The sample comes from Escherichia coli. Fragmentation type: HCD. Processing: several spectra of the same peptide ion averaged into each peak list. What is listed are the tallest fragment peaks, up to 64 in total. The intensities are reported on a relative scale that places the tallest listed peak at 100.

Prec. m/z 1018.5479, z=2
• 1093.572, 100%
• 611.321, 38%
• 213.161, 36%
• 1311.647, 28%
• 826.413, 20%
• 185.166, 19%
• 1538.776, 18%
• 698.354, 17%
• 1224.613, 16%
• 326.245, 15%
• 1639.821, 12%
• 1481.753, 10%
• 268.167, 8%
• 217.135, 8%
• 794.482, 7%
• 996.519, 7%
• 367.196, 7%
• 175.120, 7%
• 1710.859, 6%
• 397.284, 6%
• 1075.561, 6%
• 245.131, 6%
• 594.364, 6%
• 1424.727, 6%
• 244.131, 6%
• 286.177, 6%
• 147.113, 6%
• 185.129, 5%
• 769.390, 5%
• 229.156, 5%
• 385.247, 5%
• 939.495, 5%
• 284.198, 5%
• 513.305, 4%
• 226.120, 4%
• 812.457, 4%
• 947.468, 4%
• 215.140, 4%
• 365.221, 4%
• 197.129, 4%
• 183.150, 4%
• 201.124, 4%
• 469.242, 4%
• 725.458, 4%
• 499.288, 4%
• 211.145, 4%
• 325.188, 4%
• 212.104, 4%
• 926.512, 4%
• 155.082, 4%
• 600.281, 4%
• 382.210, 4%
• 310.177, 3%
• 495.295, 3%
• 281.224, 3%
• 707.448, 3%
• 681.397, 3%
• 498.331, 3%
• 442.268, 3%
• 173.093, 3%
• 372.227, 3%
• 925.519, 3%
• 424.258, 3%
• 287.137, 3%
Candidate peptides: {"LVIATGGLSMPGLGASPFGYK": "very high, 99%"}
Formula: C94H150N22O26S
Monoisotopic mass: 2035.0812 Da
Source protein: Ribosomal RNA dihydrouridine synthase (rdsA, P37631)
Location: 155-175
Organism: Escherichia coli
Marked peaks:
1093.572,y11
611.321,y5
213.161,b2
1311.647,y13
826.413,y8
185.166,a2
1538.776,y16
698.354,y6
1224.613,y12
326.245,b3
1639.821,y17
1481.753,y15
268.167,internal PGL
217.135,internal PF-CO
794.482,b9-H2O
996.519,y10
367.196,y3
1710.859,y18
397.284,b4
1075.561,y11-H2O
245.131,internal PF
594.364,b7-H2O
1424.727,y14
286.177,internal IAT
147.113,y1
185.129,internal IA
769.390,y7
385.247,internal VIAT
939.495,y9
284.198,internal VIA
201.124,internal LS
725.458,b8
325.188,internal PGLG
155.082,internal PG
310.177,y2
707.448,b8-H2O
498.331,b5
173.093,internal AT
925.519,b10-H2O
287.137,internal ATGG